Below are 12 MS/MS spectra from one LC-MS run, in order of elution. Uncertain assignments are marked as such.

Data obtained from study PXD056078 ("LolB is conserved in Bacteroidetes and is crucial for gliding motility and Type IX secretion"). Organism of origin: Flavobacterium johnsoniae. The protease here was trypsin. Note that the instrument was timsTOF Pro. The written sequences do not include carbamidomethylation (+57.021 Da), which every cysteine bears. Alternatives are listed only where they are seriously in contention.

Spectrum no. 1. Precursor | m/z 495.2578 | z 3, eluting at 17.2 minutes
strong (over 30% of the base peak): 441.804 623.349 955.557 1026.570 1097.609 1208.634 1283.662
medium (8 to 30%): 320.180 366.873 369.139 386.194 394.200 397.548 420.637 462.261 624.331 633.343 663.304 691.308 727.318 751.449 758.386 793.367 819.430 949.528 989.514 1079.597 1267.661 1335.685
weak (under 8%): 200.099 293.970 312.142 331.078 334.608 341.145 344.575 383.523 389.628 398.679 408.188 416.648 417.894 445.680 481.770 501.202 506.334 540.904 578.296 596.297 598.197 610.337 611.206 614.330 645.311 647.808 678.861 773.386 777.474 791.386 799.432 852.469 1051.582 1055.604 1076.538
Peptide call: EAGEAAGFKPHELK [0.90]
Intensity explained: 42% | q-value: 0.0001 | Protein: Probable oxidoreductase, LLM family (SAMN05444388_104266, A0A1M6UST1)
Annotation:
b4-H2O 369.139
y5 623.349
y6 751.449
y9 1026.570
y10-H2O 1079.597
y10 1097.609
y11-H2O 1208.634
y12 1283.662

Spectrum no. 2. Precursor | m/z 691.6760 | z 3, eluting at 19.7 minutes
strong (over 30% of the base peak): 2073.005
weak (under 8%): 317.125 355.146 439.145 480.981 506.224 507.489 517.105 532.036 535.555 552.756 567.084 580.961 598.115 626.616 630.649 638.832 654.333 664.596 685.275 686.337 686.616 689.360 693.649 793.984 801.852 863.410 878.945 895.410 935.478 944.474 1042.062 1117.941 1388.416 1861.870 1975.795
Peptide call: NAMKESHPDKFVGDEAGLK [0.90]
Intensity explained: 65% | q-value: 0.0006 | Protein: DnaJ domain-containing protein (SAMN05444388_10799, A0A1M6YBL3)
Annotation:
b3 317.125
y7 689.360
y16++ 878.945
b8 895.410
y9 935.478
y17++ 944.474
precursor 2073.005

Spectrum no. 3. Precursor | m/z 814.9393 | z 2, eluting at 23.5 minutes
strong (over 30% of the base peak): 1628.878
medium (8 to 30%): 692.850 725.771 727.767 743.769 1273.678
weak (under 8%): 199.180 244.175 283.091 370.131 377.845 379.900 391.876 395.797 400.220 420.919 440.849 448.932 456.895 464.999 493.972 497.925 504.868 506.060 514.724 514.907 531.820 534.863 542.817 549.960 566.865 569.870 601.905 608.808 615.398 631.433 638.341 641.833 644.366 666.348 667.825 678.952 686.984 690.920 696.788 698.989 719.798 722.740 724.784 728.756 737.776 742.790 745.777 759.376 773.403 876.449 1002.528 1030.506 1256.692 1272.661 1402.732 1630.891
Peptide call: LIEPSSKTEEASLPK [0.90]
Intensity explained: 46% | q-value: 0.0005
Annotation:
a2 199.180
y6 644.366
y13-H2O++ 692.850
y7 773.403
y9 1002.528
b12 1272.661
y12 1273.678
y13 1402.732
precursor 1628.878

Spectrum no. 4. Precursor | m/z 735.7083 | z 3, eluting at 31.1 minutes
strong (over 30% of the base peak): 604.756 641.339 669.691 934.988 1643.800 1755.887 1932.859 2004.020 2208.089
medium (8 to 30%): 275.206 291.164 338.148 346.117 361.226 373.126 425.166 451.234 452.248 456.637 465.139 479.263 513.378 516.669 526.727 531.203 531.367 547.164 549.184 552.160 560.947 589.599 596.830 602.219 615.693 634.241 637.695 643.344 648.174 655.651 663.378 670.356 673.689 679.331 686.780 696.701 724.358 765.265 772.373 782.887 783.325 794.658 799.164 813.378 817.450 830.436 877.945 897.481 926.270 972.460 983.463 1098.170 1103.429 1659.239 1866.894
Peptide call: AEHIIVFSSTHGLGDPPSNAR [0.90]
Intensity explained: 23% | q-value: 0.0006 | Protein: Flavodoxin/nitric oxide synthase (Fjoh_4069, A5FCJ8)
Annotation:
b3 338.148
b4 451.234
y6 641.339
b6 663.378
b15++ 782.887
y8 813.378
y17++ 877.945
b8 897.481
b16-H2O 1643.800

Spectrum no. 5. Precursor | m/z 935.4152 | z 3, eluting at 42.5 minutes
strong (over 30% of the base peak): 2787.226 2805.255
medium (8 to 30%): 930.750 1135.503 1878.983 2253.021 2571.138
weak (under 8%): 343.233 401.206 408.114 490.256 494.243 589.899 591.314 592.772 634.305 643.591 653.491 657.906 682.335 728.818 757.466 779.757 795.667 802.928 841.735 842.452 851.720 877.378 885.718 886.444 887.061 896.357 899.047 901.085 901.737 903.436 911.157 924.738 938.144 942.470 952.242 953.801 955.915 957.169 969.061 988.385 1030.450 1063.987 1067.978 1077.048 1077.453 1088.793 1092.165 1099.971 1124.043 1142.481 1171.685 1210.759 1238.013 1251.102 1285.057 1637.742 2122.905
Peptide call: YANWFTLHNFNNNDGNYQTIDSR [0.60] / something else [0.40]
Annotation:
y4 490.256
y5 591.314
y15-H2O++ 877.378
y19++ 1135.503
y19-NH3 2253.021

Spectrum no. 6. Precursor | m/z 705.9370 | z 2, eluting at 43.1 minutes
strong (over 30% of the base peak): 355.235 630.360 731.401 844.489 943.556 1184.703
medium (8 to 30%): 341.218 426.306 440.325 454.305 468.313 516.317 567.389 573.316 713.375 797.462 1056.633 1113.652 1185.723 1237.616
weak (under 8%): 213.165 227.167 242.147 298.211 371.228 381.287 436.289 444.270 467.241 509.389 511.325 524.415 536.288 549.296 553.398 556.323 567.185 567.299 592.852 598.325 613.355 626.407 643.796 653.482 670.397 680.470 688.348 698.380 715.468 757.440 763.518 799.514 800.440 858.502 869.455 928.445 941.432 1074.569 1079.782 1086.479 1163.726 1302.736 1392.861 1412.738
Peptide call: LIAGIVLTGGGAQLK [0.99]
Intensity explained: 64% | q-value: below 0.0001 | Protein: Cell division protein FtsA (ftsA, A0A1M5FU04)
Annotation:
b3 298.211
int(AGIV) 341.218
b4 355.235
y3-NH3 371.228
a5 440.325
b5 468.313
y5 516.317
b6 567.389
y13++ 592.852
y7 630.360
b7 680.470
y8 731.401
b8-H2O 763.518
y9 844.489
y10 943.556
y11 1056.633
y12 1113.652
y13 1184.703

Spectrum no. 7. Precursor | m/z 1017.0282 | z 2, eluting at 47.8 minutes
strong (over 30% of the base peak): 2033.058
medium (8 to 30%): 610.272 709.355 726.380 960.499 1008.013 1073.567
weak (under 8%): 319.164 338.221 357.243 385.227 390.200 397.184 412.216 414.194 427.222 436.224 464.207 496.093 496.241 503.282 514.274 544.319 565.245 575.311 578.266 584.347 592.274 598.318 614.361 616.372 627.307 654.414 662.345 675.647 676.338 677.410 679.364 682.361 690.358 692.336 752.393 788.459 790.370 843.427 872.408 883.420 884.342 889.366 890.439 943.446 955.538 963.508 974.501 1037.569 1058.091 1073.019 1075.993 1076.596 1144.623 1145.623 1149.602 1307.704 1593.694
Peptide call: VNGLENVYAIGDTAILAGDK [0.90]
Intensity explained: 63% | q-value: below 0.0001 | Protein: NADH:ubiquinone reductase (non-electrogenic) (SAMN05444388_110134, A0A1M5STV2)
Annotation:
y3 319.164
y4 390.200
b5-NH3 496.241
y5 503.282
b6-NH3 610.272
y6 616.372
b6 627.307
b7-NH3 709.355
b7 726.380
y15-NH3++ 752.393
y8 788.459
b8-NH3 872.408
b9-NH3 943.446
y10 960.499
precursor-H2O++ 1008.013
b10 1073.567
y12 1144.623
y13 1307.704
precursor 2033.058

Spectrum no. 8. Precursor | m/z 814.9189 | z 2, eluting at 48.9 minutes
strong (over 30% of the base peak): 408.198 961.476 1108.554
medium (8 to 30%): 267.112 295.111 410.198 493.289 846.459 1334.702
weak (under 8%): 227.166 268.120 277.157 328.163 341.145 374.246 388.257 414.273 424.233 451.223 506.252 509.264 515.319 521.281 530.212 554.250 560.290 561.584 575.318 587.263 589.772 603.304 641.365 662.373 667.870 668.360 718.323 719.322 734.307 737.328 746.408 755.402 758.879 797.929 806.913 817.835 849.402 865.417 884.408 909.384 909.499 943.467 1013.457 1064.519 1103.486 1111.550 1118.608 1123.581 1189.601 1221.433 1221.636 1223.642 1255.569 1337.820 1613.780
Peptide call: MYLIFDTETTGLPK [0.99]
Intensity explained: 60% | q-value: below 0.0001
Annotation:
a2 267.112
int(YL) 277.157
b2 295.111
int(LIF) 374.246
b3 408.198
y4 414.273
y5 515.319
b4 521.281
y12++ 667.870
b5 668.360
y8 846.459
b7 884.408
y9-H2O 943.467
y9 961.476
b8 1013.457
y10 1108.554
y11 1221.636
y12 1334.702

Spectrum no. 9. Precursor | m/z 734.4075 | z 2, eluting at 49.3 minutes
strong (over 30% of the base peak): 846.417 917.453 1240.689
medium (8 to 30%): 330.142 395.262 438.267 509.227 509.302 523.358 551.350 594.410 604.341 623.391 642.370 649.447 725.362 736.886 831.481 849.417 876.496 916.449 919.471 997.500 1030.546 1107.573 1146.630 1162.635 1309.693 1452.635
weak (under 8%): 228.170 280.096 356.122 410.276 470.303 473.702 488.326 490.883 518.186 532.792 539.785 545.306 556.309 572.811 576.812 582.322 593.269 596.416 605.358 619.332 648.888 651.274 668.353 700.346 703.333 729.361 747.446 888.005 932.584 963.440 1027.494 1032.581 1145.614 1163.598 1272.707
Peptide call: VQIPAIGIGSQEGAK [0.90]
Intensity explained: 32% | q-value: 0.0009 | Protein: Alpha/beta hydrolase fold protein (Fjoh_3105, A5FF96)
Annotation:
int(IPAI) 395.262
b4 438.267
b5 509.302
b6-NH3 605.358
y9 846.417
y11 1030.546
y13 1240.689

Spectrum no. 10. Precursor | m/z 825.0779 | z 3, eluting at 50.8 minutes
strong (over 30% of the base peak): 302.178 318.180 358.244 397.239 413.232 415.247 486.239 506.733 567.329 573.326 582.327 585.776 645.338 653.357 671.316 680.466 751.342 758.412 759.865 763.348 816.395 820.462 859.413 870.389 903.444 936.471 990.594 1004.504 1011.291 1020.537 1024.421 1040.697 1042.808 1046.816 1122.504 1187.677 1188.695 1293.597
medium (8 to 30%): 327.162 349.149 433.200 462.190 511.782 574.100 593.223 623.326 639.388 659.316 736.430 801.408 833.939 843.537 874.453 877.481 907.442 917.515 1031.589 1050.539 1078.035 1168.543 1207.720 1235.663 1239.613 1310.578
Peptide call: TISIIGSGFSSLAASCYLAQQGNK [0.90]
Intensity explained: 14% | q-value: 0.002 | Protein: Phytoene desaturase (SAMN05444388_10339, A0A1M5KE73)
Annotation:
y3 318.180
b4-H2O 397.239
b4 415.247
y6 645.338
y7 758.412
b11 1050.539
y21-NH3++ 1078.035
y10 1168.543
y12-NH3 1293.597

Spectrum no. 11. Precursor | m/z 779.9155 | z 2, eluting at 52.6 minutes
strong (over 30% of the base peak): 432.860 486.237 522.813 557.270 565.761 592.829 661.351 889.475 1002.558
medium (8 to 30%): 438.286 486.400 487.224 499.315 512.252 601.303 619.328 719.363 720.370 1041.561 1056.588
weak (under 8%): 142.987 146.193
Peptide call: [Gln->pyro-Glu]-QVFQALGITENTVR [0.90]
Intensity explained: 56% | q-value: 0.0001 | Protein: 4-hydroxy-tetrahydrodipicolinate synthase (dapA, A5FE82)
Annotation:
b4 486.237
b5 557.270
y11-NH3++ 592.829
y5-NH3 601.303
y6 719.363
y8 889.475
y9 1002.558
y10-NH3 1056.588

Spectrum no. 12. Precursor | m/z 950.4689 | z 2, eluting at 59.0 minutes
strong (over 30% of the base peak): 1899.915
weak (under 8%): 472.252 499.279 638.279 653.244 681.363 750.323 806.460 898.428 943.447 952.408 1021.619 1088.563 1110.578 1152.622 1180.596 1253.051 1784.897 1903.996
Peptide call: DKNEDFMTILSGIMGTK [0.60] / something else [0.40]
Annotation:
y8 806.460
y16 1784.897
precursor 1899.915